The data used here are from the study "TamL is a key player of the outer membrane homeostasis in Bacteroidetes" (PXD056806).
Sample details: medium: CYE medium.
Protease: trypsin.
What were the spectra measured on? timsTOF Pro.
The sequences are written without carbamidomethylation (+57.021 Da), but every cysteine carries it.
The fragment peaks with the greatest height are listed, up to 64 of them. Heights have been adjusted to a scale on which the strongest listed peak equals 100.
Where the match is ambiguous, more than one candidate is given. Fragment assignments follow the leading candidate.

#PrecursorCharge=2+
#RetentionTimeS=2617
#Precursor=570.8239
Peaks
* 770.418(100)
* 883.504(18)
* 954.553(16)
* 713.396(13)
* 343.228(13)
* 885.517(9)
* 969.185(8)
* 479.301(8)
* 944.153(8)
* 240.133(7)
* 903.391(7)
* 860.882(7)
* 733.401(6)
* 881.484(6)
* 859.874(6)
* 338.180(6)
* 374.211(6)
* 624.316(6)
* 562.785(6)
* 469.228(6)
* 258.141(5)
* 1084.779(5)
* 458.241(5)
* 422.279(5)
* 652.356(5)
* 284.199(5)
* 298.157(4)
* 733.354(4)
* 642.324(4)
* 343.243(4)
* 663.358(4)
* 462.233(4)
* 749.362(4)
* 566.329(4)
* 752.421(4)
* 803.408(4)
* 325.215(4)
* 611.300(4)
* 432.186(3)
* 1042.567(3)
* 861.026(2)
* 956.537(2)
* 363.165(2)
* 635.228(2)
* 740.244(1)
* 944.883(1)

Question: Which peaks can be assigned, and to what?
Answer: {"y3": 422.279, "y4": 479.301, "y5": 566.329, "y6": 713.396, "y7": 770.418, "y8": 883.504, "y9": 954.553, "b3": 258.141, "y7-H2O": 752.421, "b3-H2O": 240.133}

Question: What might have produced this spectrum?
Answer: VSAIGFSGFKK
Estimated confidence: confident, 99%

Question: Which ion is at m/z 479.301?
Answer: m/z 479.301 = y4; the last 4 residues (GFKK), charge 1+.

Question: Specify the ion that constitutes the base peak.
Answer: The annotation at m/z 770.418 is y7, which stands for the last 7 residues (GFSGFKK), charge 1+.